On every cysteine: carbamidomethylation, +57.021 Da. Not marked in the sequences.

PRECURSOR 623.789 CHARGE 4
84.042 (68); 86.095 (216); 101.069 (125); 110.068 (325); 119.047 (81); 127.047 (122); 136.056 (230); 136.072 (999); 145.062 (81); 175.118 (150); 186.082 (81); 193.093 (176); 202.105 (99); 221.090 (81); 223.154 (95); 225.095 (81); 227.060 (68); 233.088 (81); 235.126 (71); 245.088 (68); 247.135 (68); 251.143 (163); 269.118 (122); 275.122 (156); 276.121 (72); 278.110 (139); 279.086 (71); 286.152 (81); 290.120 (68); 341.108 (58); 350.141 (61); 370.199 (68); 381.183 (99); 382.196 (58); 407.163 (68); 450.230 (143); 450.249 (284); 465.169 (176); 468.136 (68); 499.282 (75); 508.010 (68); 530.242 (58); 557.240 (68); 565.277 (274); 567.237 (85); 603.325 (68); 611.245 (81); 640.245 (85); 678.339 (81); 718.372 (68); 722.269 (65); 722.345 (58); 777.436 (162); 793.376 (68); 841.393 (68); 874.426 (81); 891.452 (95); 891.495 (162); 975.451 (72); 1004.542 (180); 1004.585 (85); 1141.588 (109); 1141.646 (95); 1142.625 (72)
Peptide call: GDYGGYQDDSGVHHLNVLDFQR (confidence 90%)
PTMs: none | Formula: C108H154N32O37 | Backbone bonds with an ion: 6 of 21 | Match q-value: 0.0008 | Neutral mass: 2491.127 Da | Order taken from the database: G1-H14, V17-L18, F20-Q21
Labelled peaks: 450.249 [y3], 565.277 [y4], 86.095 [Imm-L/I], 1004.542 [y8], 777.436 [y6], 175.118 [y1], 891.452 [y7], 145.062 [a2], 286.152 [y2-NH3], 874.426 [y7-NH3]

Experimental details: The sample originates from Klebsiella pneumoniae. Phosphoproteomics of bacteria using a phosphopeptide enrichment protocol designed to identify over 1000 phosphopeptides from a single bacterial sample, used to define serine/threonine phosphorylation motifs. The sample: extract: phosphopeptide enrichment. Enzyme used for proteolysis: trypsin. Instrument of acquisition: TripleTOF 5600.